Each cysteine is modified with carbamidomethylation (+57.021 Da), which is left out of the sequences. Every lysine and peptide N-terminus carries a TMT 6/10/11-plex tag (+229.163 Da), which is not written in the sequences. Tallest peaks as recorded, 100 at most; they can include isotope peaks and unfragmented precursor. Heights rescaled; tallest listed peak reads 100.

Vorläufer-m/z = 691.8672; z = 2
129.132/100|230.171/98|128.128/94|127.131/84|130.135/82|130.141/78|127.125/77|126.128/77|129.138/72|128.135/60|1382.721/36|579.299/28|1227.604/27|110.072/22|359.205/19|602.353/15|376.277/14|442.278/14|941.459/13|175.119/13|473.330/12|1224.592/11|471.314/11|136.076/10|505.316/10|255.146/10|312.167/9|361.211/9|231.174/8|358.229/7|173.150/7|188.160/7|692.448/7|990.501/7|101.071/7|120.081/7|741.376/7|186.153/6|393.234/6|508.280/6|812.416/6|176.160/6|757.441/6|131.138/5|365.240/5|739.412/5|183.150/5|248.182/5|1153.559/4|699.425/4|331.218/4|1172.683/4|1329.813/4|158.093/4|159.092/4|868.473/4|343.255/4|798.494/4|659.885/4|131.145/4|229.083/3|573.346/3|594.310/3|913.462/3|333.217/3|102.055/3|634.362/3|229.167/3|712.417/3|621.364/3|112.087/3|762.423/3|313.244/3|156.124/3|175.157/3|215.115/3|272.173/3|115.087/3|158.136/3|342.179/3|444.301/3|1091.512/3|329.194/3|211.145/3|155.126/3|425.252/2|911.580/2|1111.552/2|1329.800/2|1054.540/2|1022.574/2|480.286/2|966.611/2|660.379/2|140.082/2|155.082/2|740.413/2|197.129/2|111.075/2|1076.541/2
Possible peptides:
1. YGGSFAELGPR, near certain
Calculated mass: 1381.7193 Da
Mass error: +0.4 ppm
Explained intensity: 73%
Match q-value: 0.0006
Neutral mass: 1381.720 Da
Labelled peaks: imm E (102.055), imm R-NH3 (112.087), imm F (120.081), tag reporter (126.128), tag reporter (127.125), tag reporter (127.131), tag reporter (128.128), tag reporter (128.135), tag reporter (129.132), tag reporter (129.138), tag reporter (130.135), tag reporter (130.141), tag reporter (131.138), tag reporter (131.145), imm Y (136.076), y1-NH3 (158.093), y1 (175.119), tag ion (230.171), tag ion isotope (231.174), y2-NH3 (255.146), y2 (272.173), y3-NH3 (312.167), y3 (329.194), a1 (365.240), b1 (393.234), y4-NH3 (425.252), y4 (442.278), b4 (594.310), b5 (741.376), b6 (812.416), a7 (913.462), b7 (941.459), y10 (990.501), b8 (1054.540), precursor (1382.721)

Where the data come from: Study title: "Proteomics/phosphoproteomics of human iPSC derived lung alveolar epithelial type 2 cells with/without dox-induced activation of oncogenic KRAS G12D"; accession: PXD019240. Material from Homo sapiens was analysed. Conditions of this sample: strain: iPSC line with NKX2-1 GFP and SFTPC tdTomato reporters; material: iPSC-derived alveolar epithelial type 2 cells; genotype: doxycycline-inducible KRAS G12D in AAVS1; extract: whole proteome; tmt mix: doxycycline vs vehicle. The peptides result from digestion with trypsin. Instrument for these spectra: Q Exactive HF-X. The peak lists were processed by MaxQuant, which moves fragments of known charge to their 1+ m/z.